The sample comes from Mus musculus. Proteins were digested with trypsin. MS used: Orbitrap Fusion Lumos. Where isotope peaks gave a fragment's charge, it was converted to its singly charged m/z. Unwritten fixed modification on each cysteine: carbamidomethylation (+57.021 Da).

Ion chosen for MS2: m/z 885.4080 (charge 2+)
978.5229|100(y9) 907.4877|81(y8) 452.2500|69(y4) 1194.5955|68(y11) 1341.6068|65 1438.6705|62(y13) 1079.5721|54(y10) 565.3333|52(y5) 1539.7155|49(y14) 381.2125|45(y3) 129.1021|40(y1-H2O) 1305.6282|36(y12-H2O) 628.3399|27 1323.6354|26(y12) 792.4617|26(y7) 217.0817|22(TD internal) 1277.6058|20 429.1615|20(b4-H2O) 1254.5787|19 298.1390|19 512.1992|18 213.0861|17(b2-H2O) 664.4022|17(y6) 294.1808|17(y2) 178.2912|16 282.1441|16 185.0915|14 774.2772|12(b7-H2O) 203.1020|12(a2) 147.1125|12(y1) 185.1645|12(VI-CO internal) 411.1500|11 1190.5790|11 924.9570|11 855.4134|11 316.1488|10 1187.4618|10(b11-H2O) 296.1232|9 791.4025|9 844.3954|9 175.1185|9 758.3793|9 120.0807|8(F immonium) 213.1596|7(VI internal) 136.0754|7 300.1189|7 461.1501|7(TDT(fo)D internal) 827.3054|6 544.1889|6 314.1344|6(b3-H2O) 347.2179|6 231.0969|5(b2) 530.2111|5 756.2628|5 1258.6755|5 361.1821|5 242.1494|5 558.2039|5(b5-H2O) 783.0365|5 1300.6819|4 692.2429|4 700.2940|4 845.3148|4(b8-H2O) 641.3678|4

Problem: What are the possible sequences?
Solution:
  ETTDT(fo)DTADQVIASFK (very likely)

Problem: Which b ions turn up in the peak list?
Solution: b2.

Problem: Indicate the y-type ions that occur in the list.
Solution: y1, y2, y3, y4, y5, y6, y7, y8, y9, y10, y11, y12, y13 and y14.

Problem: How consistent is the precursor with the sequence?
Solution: Computed m/z 885.4074, giving +0.6 ppm error.